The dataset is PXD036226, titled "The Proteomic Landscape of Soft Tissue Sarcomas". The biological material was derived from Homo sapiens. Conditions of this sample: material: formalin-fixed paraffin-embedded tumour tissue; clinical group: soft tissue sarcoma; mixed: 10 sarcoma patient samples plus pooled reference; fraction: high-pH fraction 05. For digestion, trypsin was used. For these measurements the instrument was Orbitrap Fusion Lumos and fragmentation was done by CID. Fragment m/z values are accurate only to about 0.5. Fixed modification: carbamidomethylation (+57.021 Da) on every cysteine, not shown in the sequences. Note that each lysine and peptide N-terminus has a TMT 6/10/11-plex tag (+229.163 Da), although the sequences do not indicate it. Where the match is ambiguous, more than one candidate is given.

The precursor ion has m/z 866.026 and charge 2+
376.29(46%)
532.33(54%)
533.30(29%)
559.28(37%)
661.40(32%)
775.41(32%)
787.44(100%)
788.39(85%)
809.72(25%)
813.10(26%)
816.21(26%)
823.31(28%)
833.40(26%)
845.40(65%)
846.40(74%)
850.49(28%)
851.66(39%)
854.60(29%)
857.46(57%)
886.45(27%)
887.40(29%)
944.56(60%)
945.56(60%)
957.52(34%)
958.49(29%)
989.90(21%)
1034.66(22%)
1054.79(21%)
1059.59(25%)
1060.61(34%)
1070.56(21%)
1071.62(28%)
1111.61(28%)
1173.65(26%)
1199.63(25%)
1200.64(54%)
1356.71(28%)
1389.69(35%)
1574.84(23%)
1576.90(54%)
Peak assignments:
- y1, 376.29
- y3, 532.33
- y4, 661.40
- y6, 845.40
- y7, 944.56
- y8, 1059.59
- b3, 559.28
- b5, 787.44
- b6, 886.45
- b7, 957.52
- b8, 1070.56
- b9, 1199.63
- p-H2O^2, 857.46
Rank 1: LSEIDVALEGVK
Probability correct: 99%
Modified residues: only the fixed ones; Elemental formula: C72[13C]8H137N15[15N]2O24; Theoretical neutral mass: 1730.0231 Da; Backbone bonds with an ion: 8 of 11; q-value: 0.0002; Protein match: EF-hand domain-containing protein D1 (EFHD1, Q9BUP0); Observed mass: 1730.037 Da; Stretches of unproven order: L1-E3, G10-V11